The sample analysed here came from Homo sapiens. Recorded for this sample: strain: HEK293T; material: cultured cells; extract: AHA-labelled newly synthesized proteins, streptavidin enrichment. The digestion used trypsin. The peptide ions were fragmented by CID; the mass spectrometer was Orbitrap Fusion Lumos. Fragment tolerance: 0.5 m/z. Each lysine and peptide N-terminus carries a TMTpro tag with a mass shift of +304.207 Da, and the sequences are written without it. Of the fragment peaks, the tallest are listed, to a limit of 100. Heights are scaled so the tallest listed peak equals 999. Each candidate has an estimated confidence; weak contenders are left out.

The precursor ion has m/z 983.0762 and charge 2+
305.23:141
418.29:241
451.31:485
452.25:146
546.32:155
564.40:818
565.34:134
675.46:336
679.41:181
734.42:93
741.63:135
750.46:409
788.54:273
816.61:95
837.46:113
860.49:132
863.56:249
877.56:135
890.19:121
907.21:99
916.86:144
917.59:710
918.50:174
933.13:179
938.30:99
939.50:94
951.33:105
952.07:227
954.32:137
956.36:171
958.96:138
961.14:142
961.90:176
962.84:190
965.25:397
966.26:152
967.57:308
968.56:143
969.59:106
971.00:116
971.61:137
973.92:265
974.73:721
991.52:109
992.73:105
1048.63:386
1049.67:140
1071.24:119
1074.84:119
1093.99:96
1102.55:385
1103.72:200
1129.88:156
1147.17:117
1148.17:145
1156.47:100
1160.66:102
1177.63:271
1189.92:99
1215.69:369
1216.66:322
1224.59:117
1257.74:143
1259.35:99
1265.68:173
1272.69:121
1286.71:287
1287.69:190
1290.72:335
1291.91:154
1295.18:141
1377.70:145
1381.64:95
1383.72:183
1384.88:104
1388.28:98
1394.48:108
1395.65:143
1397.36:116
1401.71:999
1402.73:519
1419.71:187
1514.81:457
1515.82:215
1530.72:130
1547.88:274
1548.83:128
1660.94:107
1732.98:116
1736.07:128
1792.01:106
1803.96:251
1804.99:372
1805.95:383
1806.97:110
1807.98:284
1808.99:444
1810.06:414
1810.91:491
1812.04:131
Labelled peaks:
| m/z | ion |
|---|---|
| 1401.71 | b10 |
| 564.40 | y2 |
| 917.59 | b5 |
| 1402.73 | b10 isotope |
| 451.31 | y1 |
| 1514.81 | b11 |
| 750.46 | y4 |
| 1048.63 | y7 |
| 1102.55 | b7 |
| 1215.69 | b8 |
| 675.46 | b3 |
| 1290.72 | y9 |
| 1216.66 | b8 isotope |
| 1286.71 | b9 |
| 1547.88 | y11 |
| 788.54 | b4 |
| 1177.63 | y8 |
| 863.56 | y5 |
| 418.29 | b1 |
| 1515.82 | b11 isotope |
| 1103.72 | b7 isotope |
| 1287.69 | b9 isotope |
| 1419.71 | y10 |
| 1383.72 | b10-H2O |
| 679.41 | y3 |
| 918.50 | b5 isotope |
| 546.32 | b2 |
| 1291.91 | y9 isotope |
| 452.25 | y1 isotope |
| 1049.67 | y7 isotope |
| 565.34 | y2 isotope |
| 1548.83 | y11 isotope |
| 991.52 | y6 |
| 1384.88 | b10-H2O isotope |
| 1160.66 | y8-NH3 |
Peptide candidates:
1. LQELEGQIADLK [99%]
Modifications: only the fixed ones | Calculated monoisotopic mass: 1964.1439 Da | Precursor mass error: -3.1 ppm | Matched intensity: 49% | Backbone bonds with an ion: 11 of 11 | Neutral mass: 1964.138 Da